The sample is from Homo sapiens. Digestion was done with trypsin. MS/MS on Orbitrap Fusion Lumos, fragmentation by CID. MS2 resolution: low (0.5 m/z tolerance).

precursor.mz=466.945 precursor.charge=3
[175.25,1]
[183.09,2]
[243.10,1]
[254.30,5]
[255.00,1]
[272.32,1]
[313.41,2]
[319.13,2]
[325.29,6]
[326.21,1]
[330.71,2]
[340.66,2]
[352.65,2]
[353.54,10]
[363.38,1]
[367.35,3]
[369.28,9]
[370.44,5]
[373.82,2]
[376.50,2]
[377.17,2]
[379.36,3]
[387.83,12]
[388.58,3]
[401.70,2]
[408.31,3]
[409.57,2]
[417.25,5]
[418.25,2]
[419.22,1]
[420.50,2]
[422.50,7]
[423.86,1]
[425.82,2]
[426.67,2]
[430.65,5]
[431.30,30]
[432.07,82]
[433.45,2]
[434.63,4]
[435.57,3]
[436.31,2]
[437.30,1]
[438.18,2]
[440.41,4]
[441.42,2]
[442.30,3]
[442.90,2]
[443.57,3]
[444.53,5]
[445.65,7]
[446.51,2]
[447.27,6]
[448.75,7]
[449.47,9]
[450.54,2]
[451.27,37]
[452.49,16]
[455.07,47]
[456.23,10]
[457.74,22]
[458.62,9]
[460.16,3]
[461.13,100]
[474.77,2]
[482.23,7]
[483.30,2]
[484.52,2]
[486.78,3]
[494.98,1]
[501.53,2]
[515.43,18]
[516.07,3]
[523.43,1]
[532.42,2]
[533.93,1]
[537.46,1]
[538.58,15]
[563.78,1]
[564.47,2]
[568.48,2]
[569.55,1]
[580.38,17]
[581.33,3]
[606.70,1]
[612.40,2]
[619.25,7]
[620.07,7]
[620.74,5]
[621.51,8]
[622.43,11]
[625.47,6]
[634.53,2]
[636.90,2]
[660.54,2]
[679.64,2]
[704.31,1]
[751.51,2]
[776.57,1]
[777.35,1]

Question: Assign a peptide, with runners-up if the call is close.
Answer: (tmtpro)-INQNSSK(tmtpro) (0.95)

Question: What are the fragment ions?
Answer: {"387.83": "b4++", "431.30": "b5++", "451.27": "y1", "461.13": "prec-H2O+++", "515.43": "b2-NH3", "532.42": "b2", "538.58": "y2", "625.47": "y3", "660.54": "b3"}

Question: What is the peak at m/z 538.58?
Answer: m/z 538.58 is labelled y2, which refers to the last 2 residues (SK), charge 1+.